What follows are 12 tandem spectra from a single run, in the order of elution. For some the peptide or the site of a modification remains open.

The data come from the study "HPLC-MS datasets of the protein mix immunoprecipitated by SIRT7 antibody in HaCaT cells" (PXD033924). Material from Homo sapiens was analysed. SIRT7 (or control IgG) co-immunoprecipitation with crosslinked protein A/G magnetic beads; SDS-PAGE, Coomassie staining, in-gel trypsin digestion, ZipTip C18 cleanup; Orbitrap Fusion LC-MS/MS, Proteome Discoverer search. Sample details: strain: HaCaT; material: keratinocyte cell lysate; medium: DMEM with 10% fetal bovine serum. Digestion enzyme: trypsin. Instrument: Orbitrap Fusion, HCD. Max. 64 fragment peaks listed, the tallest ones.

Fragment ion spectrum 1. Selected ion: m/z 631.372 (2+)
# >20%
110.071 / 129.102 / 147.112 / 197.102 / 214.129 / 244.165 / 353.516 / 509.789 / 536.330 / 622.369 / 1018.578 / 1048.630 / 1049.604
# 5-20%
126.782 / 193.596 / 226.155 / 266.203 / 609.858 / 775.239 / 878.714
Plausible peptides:
#1 GRPPKPLGGGTPK 90%
Mods: none
Explained intensity: 69%
Cleavages seen: 4 of 12
Protein's organism: Homo sapiens
Observed mass: 1260.729 Da
Residues whose order the peaks leave open: G1-R2, P3-K5, P6-T11
Ion assignments: y1-H2O = 129.102, y1 = 147.112, b2-NH3 = 197.102, b2 = 214.129, y2-H2O = 226.155, y2 = 244.165, b11 2+ = 509.789, b5 = 536.330, prec-H2O 2+ = 622.369, b11 = 1018.578

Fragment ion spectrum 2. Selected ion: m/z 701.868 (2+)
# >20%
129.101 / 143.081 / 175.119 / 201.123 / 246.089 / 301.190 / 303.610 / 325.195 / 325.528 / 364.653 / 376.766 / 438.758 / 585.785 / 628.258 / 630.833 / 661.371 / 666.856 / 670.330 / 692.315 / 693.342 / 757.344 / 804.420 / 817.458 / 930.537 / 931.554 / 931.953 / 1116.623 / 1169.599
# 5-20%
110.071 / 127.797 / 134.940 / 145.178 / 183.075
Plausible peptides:
#1 AAGSGELGVTMKGPK 85%
#2 something else 15%
Mods: none
Explained intensity: 31%
Cleavages seen: 6 of 14
Protein's organism: Homo sapiens
Observed mass: 1401.721 Da
Residues whose order the peaks leave open: G3-S4, G5-E6, G8-V9, T10-K12, G13-K15
Ion assignments: y1-H2O = 129.101, b2 = 143.081, y3 = 301.190, y13 2+ = 630.833, y6 = 661.371, y8 = 817.458, y9 = 930.537, y11 = 1116.623

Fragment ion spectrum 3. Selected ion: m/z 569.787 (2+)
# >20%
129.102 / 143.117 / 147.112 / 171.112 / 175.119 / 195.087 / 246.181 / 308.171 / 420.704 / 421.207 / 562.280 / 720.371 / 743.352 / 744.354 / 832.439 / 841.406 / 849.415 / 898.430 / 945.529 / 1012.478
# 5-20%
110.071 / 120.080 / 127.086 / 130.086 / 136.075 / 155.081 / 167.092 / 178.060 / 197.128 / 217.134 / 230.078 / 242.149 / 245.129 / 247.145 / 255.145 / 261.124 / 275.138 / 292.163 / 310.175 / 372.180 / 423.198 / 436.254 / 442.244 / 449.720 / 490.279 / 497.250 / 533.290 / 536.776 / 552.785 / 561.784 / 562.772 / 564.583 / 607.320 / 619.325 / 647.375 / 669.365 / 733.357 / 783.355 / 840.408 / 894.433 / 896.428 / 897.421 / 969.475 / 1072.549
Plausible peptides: no reliable match
Observed mass: 1137.559 Da

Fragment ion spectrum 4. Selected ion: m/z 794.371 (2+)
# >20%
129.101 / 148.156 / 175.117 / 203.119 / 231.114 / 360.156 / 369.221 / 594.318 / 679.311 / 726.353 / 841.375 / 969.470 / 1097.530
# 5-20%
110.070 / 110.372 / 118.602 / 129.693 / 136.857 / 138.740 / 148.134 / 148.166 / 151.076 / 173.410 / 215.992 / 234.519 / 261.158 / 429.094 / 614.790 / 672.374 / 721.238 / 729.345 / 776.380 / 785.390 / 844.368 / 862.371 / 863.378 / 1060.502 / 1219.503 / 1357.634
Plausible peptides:
#1 MVEMQKDPMEPPR 99%
Mods: none
Explained intensity: 60%
Cleavages seen: 8 of 12
Protein's organism: Homo sapiens
Observed mass: 1586.727 Da
Residues whose order the peaks leave open: M1-V2, P8-E10
Ion assignments: y1 = 175.117, a2 = 203.119, b2 = 231.114, b3 = 360.156, y3 = 369.221, y10 2+ = 614.790, y11 2+ = 679.311, y6 = 726.353, y7 = 841.375, b7-H2O = 844.368, b7 = 862.371, y8 = 969.470, y9 = 1097.530, b10 = 1219.503

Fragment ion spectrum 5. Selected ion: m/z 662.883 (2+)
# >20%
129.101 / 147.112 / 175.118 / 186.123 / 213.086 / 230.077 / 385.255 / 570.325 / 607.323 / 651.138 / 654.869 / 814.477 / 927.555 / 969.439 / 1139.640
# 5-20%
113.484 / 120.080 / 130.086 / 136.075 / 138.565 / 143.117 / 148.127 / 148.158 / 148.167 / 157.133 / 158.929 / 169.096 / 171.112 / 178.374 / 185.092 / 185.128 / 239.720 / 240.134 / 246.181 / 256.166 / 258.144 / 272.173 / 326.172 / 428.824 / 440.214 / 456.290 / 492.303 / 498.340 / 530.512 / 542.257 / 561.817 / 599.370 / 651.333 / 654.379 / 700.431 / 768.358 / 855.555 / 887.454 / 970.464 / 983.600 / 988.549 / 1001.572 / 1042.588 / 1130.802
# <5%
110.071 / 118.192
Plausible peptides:
#1 GKPDLNTTLPIR 99%
Mods: none
Explained intensity: 34%
Cleavages seen: 8 of 11
Protein's organism: Homo sapiens
Observed mass: 1323.751 Da
Residues whose order the peaks leave open: G1-K2, P10-I11
Ion assignments: b2-NH3 = 169.096, y1 = 175.118, b2 = 186.123, internal-PDL = 326.172, y3 = 385.255, internal-PDLN = 440.214, y4 = 498.340, y10 2+ = 570.325, b6-H2O = 607.323, y6 = 700.431, y7 = 814.477, y8 = 927.555, y9 = 1042.588, y10 = 1139.640

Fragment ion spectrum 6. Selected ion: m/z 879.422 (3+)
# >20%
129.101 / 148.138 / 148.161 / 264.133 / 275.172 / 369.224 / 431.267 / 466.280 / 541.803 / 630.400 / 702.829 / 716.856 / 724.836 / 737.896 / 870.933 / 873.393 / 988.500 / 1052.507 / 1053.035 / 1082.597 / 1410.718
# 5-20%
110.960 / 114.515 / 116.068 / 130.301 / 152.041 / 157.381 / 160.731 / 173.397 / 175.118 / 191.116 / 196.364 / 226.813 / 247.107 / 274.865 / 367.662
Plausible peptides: no confident match
Observed mass: 2635.244 Da

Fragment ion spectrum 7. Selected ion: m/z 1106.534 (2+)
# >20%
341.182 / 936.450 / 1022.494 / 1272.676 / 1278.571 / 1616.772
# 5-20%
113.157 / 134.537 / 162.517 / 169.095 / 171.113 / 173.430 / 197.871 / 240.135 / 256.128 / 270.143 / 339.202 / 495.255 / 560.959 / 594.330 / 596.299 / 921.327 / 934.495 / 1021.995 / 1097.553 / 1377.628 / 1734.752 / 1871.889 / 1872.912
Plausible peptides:
#1 TPAAPASPAAVPSEGSGGSTTGWR 60%
#2 something else 40%
Observed mass: 2211.053 Da
Ion assignments: internal-PA = 169.095, a2 = 171.113, internal-PAA = 240.135, internal-PAS = 256.128, b3 = 270.143, internal-PAAV = 339.202, b4 = 341.182, internal-PAAPAS = 495.255, b7 = 596.299, b11 = 934.495, y20 2+ = 936.450, y13 = 1278.571, y14 = 1377.628, y17 = 1616.772, y20 = 1871.889

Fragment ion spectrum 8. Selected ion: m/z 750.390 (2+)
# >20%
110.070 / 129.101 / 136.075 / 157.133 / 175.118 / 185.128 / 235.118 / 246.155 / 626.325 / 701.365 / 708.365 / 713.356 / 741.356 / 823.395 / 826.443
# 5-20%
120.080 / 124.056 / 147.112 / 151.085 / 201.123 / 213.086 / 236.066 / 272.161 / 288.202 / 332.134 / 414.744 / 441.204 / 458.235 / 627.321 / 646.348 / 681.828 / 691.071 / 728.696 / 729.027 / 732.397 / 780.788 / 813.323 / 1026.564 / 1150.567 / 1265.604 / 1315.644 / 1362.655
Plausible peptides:
#1 ALSSDSILSPAPDAR 99%
Mods: none
Explained intensity: 45%
Cleavages seen: 9 of 14
Protein's organism: Homo sapiens
Observed mass: 1498.765 Da
Residues whose order the peaks leave open: A1-L2, S4-D5, S6-I7, P10-A11, P12-D13
Ion assignments: a2 = 157.133, y1 = 175.118, b2 = 185.128, internal-LS = 201.123, internal-PD = 213.086, y2 = 246.155, b3 = 272.161, y4-NH3 = 441.204, y4 = 458.235, y6 = 626.325, y7 = 713.356, y8 = 826.443, y10 = 1026.564, y13 = 1315.644

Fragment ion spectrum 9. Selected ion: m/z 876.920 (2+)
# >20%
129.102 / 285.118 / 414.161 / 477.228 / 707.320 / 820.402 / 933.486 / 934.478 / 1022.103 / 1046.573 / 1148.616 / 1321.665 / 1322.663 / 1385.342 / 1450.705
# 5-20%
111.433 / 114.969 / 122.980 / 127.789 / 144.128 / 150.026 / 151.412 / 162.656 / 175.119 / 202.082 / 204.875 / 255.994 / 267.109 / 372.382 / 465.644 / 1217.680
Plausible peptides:
#1 NSTEC[+71.0371]TLILTEGDSAK 90%
Protein's organism: Homo sapiens
Observed mass: 1751.825 Da
Ion assignments: y1-H2O = 129.102, b2 = 202.082, b3-H2O = 285.118, b4-H2O = 414.161, y5 = 477.228, y7 = 707.320, y8 = 820.402, y9 = 933.486, y10 = 1046.573, y12 = 1321.665, y12 isotope = 1322.663, y13 = 1450.705

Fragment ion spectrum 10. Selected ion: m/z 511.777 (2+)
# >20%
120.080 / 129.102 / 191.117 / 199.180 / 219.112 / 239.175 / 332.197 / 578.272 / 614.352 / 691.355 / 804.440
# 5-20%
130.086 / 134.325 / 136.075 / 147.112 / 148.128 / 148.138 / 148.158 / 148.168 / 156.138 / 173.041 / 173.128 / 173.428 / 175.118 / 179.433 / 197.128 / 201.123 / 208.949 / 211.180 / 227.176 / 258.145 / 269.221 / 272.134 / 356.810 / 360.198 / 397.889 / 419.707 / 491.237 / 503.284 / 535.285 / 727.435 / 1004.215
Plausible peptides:
#1 AFLLSMANR 99%
Mods: none
Explained intensity: 64%
Cleavages seen: 6 of 8
Protein's organism: Homo sapiens
Observed mass: 1021.539 Da
Residues whose order the peaks leave open: A1-F2, A7-N8
Ion assignments: F immonium = 120.080, internal-LS-CO = 173.128, y1 = 175.118, a2 = 191.117, internal-LL-CO = 199.180, internal-LS = 201.123, b2 = 219.112, internal-LL = 227.176, y2-NH3 = 272.134, b3 = 332.197, y3 = 360.198, y4 = 491.237, y5 = 578.272, y6 = 691.355, y7 = 804.440

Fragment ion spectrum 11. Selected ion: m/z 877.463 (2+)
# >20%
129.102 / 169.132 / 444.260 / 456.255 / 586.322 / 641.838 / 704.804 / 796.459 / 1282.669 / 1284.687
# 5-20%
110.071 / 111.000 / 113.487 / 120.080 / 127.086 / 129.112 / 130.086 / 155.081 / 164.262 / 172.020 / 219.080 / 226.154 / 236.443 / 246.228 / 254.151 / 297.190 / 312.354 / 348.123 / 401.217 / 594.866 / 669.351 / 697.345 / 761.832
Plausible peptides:
#1 GPVFAPPYEPLPENVK 90%
Mods: none
Explained intensity: 51%
Cleavages seen: 6 of 15
Protein's organism: Homo sapiens
Observed mass: 1752.911 Da
Residues whose order the peaks leave open: G1-P2, P6-E9, P10-L11, P12-K16
Ion assignments: F immonium = 120.080, a2 = 127.086, y1-H2O = 129.102, y1-NH3 = 130.086, b2 = 155.081, a3 = 226.154, b3 = 254.151, b4 = 401.217, y5 = 586.322, y11 2+ = 641.838, y7 = 796.459, y11 = 1282.669

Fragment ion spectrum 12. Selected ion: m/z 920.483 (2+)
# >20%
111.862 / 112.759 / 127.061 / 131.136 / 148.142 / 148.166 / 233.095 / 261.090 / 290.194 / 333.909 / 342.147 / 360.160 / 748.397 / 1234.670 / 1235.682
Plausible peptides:
#1 EMVVFPLLYPEVFEK 90%
Mods: none
Explained intensity: 60%
Cleavages seen: 4 of 14
Protein's organism: Homo sapiens
Observed mass: 1838.951 Da
Residues whose order the peaks leave open: E1-M2, V4-F5, P6-Y9, P10-K15
Ion assignments: a2 = 233.095, b2 = 261.090, b3-H2O = 342.147, b3 = 360.160, y6 = 748.397, y10 = 1234.670, y10 isotope = 1235.682